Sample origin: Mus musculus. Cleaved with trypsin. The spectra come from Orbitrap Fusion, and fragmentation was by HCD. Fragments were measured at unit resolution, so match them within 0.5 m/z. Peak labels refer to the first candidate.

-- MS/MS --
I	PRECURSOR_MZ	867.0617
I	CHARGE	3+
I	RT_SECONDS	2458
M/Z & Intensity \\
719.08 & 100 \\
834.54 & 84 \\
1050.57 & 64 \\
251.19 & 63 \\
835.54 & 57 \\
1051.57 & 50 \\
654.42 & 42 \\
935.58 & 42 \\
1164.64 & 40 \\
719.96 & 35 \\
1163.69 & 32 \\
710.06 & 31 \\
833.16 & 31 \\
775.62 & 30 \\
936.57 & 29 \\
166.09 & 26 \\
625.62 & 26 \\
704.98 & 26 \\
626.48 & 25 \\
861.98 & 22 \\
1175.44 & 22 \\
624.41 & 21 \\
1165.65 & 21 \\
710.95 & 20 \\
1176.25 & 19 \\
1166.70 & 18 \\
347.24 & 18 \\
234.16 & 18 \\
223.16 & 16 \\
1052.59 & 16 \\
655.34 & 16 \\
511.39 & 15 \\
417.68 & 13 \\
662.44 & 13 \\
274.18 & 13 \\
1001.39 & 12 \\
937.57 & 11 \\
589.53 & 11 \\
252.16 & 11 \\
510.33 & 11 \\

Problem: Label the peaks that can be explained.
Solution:
719.08 b13++
834.54 y7+
1050.57 y9+
251.19 b2+
835.54 y7+ isotope
1051.57 y9+ isotope
654.42 b12++
935.58 y8+
1163.69 y10+
710.06 b13-H2O++
833.16 b15++
775.62 b14++
936.57 y8+ isotope
625.62 b11++
1175.44 y21++
624.41 y5+
347.24 y3+
234.16 b2-NH3+
223.16 a2+
511.39 b9++
417.68 b11+++ or y7++
589.53 b16+++
510.33 y4+

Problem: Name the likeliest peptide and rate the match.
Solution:
1) IHSANHMDDNDGELDTPINYSLK, 0.99

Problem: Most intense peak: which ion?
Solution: m/z 719.08 is due to b13++, that is, the first 13 residues (IHSANHMDDNDGE), charge 2+.

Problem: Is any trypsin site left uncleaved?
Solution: Missed sites: 0.

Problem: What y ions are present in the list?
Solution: y3, y4, y5, y7, y8, y9, y10 and y21.

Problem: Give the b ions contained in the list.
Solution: b2, b9, b11, b12, b13, b14, b15 and b16.